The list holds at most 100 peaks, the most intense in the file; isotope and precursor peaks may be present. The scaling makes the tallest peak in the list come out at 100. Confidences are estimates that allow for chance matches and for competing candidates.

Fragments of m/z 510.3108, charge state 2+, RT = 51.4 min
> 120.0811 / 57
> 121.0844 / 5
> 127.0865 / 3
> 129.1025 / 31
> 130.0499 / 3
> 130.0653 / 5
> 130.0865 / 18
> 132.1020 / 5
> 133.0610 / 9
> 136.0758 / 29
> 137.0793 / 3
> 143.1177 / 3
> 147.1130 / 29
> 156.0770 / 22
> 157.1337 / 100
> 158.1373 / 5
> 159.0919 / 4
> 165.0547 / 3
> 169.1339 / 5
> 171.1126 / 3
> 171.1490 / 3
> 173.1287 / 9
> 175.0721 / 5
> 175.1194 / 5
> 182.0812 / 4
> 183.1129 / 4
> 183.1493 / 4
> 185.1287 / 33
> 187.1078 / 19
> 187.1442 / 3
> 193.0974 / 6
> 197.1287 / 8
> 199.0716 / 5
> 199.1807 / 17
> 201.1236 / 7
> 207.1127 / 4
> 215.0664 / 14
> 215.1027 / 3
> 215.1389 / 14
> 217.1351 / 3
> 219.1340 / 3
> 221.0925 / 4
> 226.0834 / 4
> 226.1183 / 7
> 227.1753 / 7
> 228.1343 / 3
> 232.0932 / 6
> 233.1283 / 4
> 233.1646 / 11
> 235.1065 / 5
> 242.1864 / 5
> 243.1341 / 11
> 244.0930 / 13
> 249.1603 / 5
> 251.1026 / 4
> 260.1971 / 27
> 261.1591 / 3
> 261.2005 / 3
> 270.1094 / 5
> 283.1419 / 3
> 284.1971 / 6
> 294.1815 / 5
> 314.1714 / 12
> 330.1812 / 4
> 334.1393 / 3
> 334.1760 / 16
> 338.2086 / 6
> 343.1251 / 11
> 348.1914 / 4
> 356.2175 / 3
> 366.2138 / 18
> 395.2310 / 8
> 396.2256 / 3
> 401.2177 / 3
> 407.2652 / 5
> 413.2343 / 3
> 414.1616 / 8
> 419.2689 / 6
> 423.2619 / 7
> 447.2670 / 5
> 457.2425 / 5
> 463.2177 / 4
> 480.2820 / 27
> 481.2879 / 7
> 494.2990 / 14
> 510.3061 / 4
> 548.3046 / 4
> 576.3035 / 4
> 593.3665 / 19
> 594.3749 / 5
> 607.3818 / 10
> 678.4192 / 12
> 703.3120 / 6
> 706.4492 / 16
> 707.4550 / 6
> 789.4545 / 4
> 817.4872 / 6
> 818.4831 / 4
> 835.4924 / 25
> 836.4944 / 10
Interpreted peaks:
* 147.1130 = y1
* 260.1971 = y2
* 423.2619 = y3
* 480.2820 = y4
* 593.3665 = y5
* 706.4492 = y6
* 835.4924 = y7
* 185.1287 = b2
* 314.1714 = b3
* 129.1025 = y1-H2O
* 130.0865 = y1-NH3
* 242.1864 = y2-H2O
* 817.4872 = y7-H2O
* 157.1337 = a2
* 284.1971 = internal LLG
* 334.1760 = internal LGY
* 338.2086 = internal LEL-H2O
* 356.2175 = internal LEL
* 136.0758 = immonium Y
* 137.0793 = immonium Y isotope
* 158.1373 = a2 isotope
* 261.2005 = y2 isotope
* 481.2879 = y4 isotope
* 594.3749 = y5 isotope
* 707.4550 = y6 isotope
* 818.4831 = y7-H2O isotope
* 836.4944 = y7 isotope
Candidate sequences:
  ALELLGYLK 0.99
Precursor error: +0.7 ppm | From protein: Small ribosomal subunit protein mS29 (Dap3, Q9ER88) | Neutral mass: 1018.607 Da

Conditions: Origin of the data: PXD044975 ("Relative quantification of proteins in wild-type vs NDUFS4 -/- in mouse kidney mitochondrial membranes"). Organism of origin: Mus musculus. Sample details: material: kidney mitochondrial membranes; genotype: wild type; health: healthy; time: age 4-5 weeks. The proteins underwent trypsin digestion. Acquisition details: instrument Q Exactive HF, fragmentation HCD.